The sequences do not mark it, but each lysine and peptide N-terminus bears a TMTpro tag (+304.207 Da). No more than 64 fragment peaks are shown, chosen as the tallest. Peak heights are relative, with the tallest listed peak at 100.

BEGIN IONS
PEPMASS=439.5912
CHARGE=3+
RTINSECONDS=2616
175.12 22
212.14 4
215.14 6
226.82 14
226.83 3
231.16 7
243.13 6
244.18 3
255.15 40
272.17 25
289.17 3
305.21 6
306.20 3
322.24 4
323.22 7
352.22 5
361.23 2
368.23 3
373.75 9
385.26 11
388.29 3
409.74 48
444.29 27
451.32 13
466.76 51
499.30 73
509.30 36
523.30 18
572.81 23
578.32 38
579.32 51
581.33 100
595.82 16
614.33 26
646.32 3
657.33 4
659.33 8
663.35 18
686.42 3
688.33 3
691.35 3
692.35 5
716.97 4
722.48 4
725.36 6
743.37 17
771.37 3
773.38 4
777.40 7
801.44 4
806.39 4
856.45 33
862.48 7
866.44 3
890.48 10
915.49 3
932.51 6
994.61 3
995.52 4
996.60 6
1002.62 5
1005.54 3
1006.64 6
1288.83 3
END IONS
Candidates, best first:
  RLEDNLPR	0.99
Share of listed intensity explained: 47%; Backbone bonds with an ion: 7 of 7; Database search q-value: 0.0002
Peak assignments: y(1) = 175.12, internal LE-28 = 215.14, b(1)^2 = 231.16, internal LE = 243.13, y(2)-17 = 255.15, y(2) = 272.17, intact tag = 305.21, b(3)^2 = 352.22, y(3)-17 = 368.23, y(3) = 385.26, b(4)^2 = 409.74, b(5)^2 = 466.76, y(4) = 499.30, b(6)^2 = 523.30, y(5) = 614.33, b(3)-17 = 686.42, y(6)-18 = 725.36, y(6) = 743.37, b(4)-17 = 801.44, y(7) = 856.45, b(5)-17 = 915.49, b(5) = 932.51

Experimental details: The sample was digested using trypsin. The instrument was Orbitrap Fusion Lumos.